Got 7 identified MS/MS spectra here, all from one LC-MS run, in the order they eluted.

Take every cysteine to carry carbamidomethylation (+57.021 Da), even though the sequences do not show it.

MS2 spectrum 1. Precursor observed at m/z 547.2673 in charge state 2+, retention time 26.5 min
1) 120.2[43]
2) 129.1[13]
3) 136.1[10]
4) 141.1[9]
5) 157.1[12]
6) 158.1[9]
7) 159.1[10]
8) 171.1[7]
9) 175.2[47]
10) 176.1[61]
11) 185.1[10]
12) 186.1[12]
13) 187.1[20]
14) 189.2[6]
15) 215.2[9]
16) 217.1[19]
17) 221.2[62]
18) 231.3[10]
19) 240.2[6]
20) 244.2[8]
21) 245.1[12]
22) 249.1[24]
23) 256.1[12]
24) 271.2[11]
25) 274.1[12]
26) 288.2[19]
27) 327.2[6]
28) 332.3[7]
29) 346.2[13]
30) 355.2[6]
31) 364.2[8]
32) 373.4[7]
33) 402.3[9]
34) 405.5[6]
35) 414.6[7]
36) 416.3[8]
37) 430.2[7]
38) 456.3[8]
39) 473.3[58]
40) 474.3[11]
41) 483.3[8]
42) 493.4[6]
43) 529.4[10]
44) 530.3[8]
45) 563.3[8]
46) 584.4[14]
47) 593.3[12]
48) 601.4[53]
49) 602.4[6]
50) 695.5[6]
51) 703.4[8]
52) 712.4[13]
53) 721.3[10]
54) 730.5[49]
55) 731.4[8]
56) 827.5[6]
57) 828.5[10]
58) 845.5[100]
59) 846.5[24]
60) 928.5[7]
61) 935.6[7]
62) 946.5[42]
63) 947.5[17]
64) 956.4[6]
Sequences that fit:
* FTDEQGQLR (0.99)
Molecular formula: C46H72N14O17; Precursor mass error: +0.1 ppm; Source protein: Acyl-CoA dehydrogenase (MSMEG_6585, A0R6K9); Residues the ladder does not order: none
Ions assigned:
* 175.2 = y1
* 288.2 = y2
* 416.3 = y3
* 473.3 = y4
* 601.4 = y5
* 730.5 = y6
* 845.5 = y7
* 946.5 = y8
* 249.1 = b2
* 364.2 = b3
* 493.4 = b4
* 157.1 = y1-H2O
* 271.2 = y2-NH3
* 456.3 = y4-NH3
* 584.4 = y5-NH3
* 712.4 = y6-H2O
* 827.5 = y7-H2O
* 828.5 = y7-NH3
* 928.5 = y8-H2O
* 346.2 = b3-H2O
* 221.2 = a2
* 593.3 = a5
* 474.3 = y4 M+1
* 602.4 = y5 M+1
* 731.4 = y6 M+1
* 846.5 = y7 M+1
* 947.5 = y8 M+1

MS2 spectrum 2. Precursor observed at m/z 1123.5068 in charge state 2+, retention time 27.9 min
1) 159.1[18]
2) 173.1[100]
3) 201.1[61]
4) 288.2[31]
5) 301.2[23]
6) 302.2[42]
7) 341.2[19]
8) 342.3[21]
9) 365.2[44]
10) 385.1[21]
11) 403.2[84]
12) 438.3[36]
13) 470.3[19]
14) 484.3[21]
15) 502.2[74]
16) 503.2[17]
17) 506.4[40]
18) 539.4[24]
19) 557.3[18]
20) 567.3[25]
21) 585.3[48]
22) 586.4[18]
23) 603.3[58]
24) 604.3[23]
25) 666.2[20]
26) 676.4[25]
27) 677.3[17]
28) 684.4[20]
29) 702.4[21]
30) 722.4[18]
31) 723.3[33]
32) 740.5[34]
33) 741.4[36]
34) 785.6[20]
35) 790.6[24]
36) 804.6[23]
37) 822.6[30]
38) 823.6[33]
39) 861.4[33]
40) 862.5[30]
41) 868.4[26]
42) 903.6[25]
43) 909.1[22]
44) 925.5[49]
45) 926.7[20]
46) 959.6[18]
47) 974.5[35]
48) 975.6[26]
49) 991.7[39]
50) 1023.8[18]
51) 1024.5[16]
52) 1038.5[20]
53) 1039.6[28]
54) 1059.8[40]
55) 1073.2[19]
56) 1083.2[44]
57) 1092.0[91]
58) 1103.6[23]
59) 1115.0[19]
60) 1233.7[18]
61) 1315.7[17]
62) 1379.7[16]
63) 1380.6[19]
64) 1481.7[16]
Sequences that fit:
* TVTGEDVTM[Oxidation]EELGGAHTHM[Oxidation]AK (0.99)
Molecular formula: C91H148N26O36S2; Precursor mass error: -0.0 ppm; Source protein: Propionyl-CoA carboxylase beta chain (MSMEG_1813, A0QTE7); Residues the ladder does not order: G4-V7, T8-E11, G14-A15, H16-T17, M19-K21
Ions assigned:
* 365.2 = y3
* 502.2 = y4
* 740.5 = y6
* 868.4 = y8
* 925.5 = y9
* 1038.5 = y10
* 1023.8 = y19^2
* 1073.2 = y20^2
* 201.1 = b2
* 302.2 = b3
* 702.4 = b7
* 484.3 = y4-H2O
* 341.2 = b4-H2O
* 470.3 = b5-H2O
* 684.4 = b7-H2O
* 173.1 = a2
* 585.3 = b6-H2O or y5-H2O
* 603.3 = y5 or b6
* 722.4 = y13^2 or y6-H2O
* 822.6 = y15^2 or b16^2
* 503.2 = y4 M+1

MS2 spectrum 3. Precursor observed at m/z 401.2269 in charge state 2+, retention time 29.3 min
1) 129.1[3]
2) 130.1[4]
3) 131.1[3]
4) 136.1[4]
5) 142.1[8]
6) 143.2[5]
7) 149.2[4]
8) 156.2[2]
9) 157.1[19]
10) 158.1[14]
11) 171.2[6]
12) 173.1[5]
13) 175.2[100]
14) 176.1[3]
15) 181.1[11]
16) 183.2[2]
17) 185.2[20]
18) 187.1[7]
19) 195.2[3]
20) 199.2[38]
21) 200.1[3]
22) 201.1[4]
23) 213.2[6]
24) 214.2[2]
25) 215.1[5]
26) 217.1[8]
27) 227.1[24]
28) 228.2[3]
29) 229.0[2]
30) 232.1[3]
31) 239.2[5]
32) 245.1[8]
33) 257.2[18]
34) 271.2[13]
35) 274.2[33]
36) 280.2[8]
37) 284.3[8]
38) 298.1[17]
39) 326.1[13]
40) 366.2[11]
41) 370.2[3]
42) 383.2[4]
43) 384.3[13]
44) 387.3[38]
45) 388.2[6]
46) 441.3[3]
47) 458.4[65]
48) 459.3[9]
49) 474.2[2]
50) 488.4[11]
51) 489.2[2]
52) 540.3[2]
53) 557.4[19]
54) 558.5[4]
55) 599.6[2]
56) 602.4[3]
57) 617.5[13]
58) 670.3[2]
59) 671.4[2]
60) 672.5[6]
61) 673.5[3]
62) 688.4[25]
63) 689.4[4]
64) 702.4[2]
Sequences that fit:
* EDVAIVR (0.99)
Molecular formula: C34H60N10O12; Precursor mass error: +0.0 ppm; Source protein: Multifunctional 2-oxoglutarate metabolism enzyme (kgd, A0R2B1); Residues the ladder does not order: none
Ions assigned:
* 175.2 = y1
* 274.2 = y2
* 387.3 = y3
* 458.4 = y4
* 557.4 = y5
* 672.5 = y6
* 245.1 = b2
* 157.1 = y1-H2O
* 257.2 = y2-NH3
* 441.3 = y4-NH3
* 227.1 = b2-H2O
* 326.1 = b3-H2O
* 217.1 = a2
* 388.2 = y3 M+1
* 459.3 = y4 M+1
* 558.5 = y5 M+1
* 673.5 = y6 M+1

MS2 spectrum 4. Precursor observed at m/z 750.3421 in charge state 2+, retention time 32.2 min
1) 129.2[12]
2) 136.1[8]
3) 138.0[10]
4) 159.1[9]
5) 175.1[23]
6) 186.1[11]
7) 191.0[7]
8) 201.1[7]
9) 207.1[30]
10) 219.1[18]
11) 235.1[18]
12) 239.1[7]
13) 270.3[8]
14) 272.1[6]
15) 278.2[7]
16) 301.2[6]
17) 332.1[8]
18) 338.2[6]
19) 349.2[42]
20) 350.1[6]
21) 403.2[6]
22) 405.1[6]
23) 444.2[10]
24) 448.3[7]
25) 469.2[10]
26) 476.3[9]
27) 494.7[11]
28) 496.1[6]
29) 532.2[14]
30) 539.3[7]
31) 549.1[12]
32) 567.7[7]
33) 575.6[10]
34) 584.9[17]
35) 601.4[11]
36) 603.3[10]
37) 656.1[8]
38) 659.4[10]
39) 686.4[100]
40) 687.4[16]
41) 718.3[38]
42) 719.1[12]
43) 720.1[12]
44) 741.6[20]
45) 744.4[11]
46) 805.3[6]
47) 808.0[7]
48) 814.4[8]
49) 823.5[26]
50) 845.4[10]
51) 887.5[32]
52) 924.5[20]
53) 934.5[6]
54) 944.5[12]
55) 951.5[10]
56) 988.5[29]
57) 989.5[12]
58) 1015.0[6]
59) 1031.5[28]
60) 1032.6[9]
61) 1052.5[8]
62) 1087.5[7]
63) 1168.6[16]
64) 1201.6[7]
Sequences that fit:
* AYNVTHFTM[Oxidation]M[Oxidation]PR (0.99)
Molecular formula: C65H98N18O19S2; Precursor mass error: -0.0 ppm; Source protein: Epoxide hydrolase (MSMEI_5509, I7GFL3); Residues the ladder does not order: A1-Y2, F7-T8
Ions assigned:
* 175.1 = y1
* 272.1 = y2
* 814.4 = y6
* 951.5 = y7
* 476.3 = y7^2
* 1052.5 = y8
* 235.1 = b2
* 349.2 = b3
* 448.3 = b4
* 686.4 = b6
* 934.5 = b8
* 332.1 = b3-NH3
* 532.2 = b5-NH3
* 207.1 = a2
* 805.3 = a7
* 741.6 = prec-H2O^2
* 136.1 = imm. Y
* 350.1 = b3 M+1
* 687.4 = b6 M+1

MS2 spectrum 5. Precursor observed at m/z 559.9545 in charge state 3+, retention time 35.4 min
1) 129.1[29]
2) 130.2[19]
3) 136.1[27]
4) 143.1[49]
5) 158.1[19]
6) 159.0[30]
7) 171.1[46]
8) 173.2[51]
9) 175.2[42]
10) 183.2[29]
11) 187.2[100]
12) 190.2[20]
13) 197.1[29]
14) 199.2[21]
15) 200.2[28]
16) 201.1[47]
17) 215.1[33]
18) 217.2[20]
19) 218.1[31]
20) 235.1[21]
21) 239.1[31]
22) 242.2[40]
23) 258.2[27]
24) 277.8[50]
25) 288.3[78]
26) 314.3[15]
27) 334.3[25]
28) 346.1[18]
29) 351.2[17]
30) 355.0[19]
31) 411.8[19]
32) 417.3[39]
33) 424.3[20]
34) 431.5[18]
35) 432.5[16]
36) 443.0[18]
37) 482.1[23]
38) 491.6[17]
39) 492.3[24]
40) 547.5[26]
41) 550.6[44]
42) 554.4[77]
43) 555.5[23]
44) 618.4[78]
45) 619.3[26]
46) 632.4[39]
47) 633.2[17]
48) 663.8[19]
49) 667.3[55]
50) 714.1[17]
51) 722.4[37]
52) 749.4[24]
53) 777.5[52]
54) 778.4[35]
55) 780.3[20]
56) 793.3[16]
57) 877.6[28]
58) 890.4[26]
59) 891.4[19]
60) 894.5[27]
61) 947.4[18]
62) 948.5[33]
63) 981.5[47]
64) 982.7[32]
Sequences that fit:
* GCQLTHSNLLHEIR (0.99)
Molecular formula: C70H116N24O22S; Precursor mass error: -0.0 ppm; Source protein: Acyl-CoA synthetase (MSMEG_4254, A0R042); Residues the ladder does not order: G1-C2, L4-H6, N8-L9
Ions assigned:
* 175.2 = y1
* 288.3 = y2
* 417.3 = y3
* 554.4 = y4
* 277.8 = y4^2
* 334.3 = y5^2
* 894.5 = y7
* 981.5 = y8
* 491.6 = y8^2
* 218.1 = b2
* 346.1 = b3
* 190.2 = a2
* 667.3 = y5 or y11^2
* 555.5 = y4 M+1
* 982.7 = y8 M+1

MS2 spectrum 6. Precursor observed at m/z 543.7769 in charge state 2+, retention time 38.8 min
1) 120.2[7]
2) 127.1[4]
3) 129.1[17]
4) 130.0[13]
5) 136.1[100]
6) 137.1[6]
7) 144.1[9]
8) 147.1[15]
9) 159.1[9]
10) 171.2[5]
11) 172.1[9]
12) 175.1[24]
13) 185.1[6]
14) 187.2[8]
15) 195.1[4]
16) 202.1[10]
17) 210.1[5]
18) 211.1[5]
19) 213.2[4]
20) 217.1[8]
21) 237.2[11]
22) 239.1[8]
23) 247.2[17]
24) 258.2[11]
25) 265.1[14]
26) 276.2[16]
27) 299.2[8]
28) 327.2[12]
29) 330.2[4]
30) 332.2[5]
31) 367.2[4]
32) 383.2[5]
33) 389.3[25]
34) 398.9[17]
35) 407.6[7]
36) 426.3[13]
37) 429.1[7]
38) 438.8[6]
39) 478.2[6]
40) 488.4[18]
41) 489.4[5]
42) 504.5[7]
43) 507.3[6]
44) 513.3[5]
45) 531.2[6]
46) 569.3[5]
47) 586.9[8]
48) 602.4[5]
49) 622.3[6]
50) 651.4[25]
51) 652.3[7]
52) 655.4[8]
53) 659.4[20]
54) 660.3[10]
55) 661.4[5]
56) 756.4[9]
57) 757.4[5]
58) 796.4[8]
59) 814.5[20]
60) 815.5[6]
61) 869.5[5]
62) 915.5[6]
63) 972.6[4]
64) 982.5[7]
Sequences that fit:
* NGTYYVLEK (0.99)
Molecular formula: C50H75N11O16; Precursor mass error: -0.1 ppm; Residues the ladder does not order: none
Ions assigned:
* 147.1 = y1
* 276.2 = y2
* 389.3 = y3
* 488.4 = y4
* 651.4 = y5
* 814.5 = y6
* 915.5 = y7
* 972.6 = y8
* 172.1 = b2
* 129.1 = y1-H2O
* 258.2 = y2-H2O
* 796.4 = y6-H2O
* 398.9 = y6-H2O^2
* 144.1 = a2
* 136.1 = imm. Y
* 489.4 = y4 M+1
* 652.3 = y5 M+1
* 815.5 = y6 M+1

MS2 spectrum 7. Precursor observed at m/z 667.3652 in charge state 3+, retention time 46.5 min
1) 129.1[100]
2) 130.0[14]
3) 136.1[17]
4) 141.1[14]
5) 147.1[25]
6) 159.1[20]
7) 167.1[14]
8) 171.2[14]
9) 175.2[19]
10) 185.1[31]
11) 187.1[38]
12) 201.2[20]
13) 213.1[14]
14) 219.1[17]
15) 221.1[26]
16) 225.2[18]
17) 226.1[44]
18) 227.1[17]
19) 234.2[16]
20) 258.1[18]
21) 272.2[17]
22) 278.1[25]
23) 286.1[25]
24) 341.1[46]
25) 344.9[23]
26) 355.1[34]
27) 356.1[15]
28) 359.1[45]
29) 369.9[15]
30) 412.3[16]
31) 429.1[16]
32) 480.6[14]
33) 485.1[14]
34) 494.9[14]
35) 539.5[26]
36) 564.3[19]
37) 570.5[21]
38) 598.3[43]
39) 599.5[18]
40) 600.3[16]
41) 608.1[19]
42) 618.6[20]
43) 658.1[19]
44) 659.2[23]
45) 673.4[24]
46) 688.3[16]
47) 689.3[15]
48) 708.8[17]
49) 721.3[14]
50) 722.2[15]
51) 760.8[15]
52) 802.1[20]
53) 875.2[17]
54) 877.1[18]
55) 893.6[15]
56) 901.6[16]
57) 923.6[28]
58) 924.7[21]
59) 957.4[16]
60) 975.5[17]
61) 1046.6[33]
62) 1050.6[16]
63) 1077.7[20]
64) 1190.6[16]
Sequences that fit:
* SRPQEPPTLAPSVEVAPKP (0.90)
Molecular formula: C89H146N24O28; Precursor mass error: -0.0 ppm; Source protein: Cell wall synthesis protein CwsA (cwsA, A0QNF5); Residues the ladder does not order: R2-E5, P6-T8, L9-A10, P11-V15, A16-P19
Ions assigned:
* 412.3 = y4
* 923.6 = y9
* 957.4 = y18^2
* 598.3 = b5
* 893.6 = b8
* 1077.7 = b10
* 539.5 = b10^2
* 494.9 = b9-H2O^2
* 171.2 = b3^2 or y3^2
* 226.1 = y2-H2O or b2-H2O
* 341.1 = y3 or b3
* 599.5 = b5 M+1
* 924.7 = y9 M+1

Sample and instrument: The biological source of the sample is Mycolicibacterium smegmatis. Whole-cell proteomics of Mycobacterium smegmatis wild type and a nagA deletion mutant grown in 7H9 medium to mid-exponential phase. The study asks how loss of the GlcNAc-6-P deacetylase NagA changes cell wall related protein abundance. Recorded for this sample: material: whole cells; medium: Middlebrook 7H9; time: mid-exponential phase (OD600 0.8); genotype: wild type. Protease: trypsin. The peptides were measured on Orbitrap Fusion. The fragment scans are low resolution (about ±0.5 m/z).